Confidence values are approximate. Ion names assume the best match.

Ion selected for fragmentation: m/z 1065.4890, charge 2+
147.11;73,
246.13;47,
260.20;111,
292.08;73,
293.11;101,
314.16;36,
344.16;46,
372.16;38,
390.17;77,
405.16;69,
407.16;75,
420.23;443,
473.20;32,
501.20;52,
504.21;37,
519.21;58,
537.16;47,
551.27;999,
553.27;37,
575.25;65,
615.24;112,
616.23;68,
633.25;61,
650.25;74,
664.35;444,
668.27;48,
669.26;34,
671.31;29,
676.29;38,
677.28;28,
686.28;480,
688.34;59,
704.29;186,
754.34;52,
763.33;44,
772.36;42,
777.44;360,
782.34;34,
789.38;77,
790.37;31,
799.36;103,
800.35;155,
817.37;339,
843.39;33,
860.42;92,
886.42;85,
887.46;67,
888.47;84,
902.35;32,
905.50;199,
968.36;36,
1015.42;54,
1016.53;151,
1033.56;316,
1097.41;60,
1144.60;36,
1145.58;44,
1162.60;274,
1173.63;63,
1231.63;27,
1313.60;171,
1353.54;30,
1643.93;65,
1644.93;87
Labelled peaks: 147.11 is y1; 260.20 is y2; 292.08 is internal MC[Carbamidomethyl]; 293.11 is internal YE; 372.16 is b3-H2O; 390.17 is b3; 405.16 is internal IMC[Carbamidomethyl]; 407.16 is internal YEN; 420.23 is y3; 501.20 is b4-H2O; 504.21 is internal PYEN; 519.21 is b4; 537.16 is internal C[Trioxidation]EQQ; 551.27 is y4; 575.25 is internal PYENA; 615.24 is b5-H2O; 633.25 is b5; 664.35 is y5; 676.29 is a6; 686.28 is b6-H2O; 704.29 is b6; 777.44 is y6; 789.38 is a7; 799.36 is b7-H2O; 800.35 is b7-NH3; 817.37 is b7; 888.47 is y7-NH3; 905.50 is y7; 968.36 is b8; 1016.53 is y8-NH3; 1033.56 is y8; 1097.41 is b9; 1144.60 is y9-H2O; 1145.58 is y9-NH3; 1162.60 is y9; 1313.60 is y10; 1353.54 is b11
Sequence: EPYENAIC[Trioxidation]EQQLIMC[Carbamidomethyl]IK
Chance of being right: 90%
Chemical formula: C89H144N22O32S3; Calculated monoisotopic mass: 2128.9479 Da; Intensity explained: 82%; Bonds covered: 14 of 16; Protein: Receptor-interacting serine/threonine-protein kinase 1 (RIPK1, Q13546); Location: 226-242; Measured neutral mass: 2128.963 Da; Residues the ladder does not order: E1-Y3

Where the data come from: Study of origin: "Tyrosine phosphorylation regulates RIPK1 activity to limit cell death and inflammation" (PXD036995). Taxonomy: Homo sapiens. The sample: strain: HEK293T; material: cells; genotype: overexpression of Flag-tagged human RIPK1; treatment: anti-Flag pull-down of Flag-RIPK1; extract: anti-Flag immunoprecipitate, in-gel tryptic digest. Proteolytic enzyme: trypsin. Instrument used: Orbitrap Fusion. Fragmentation used: HCD.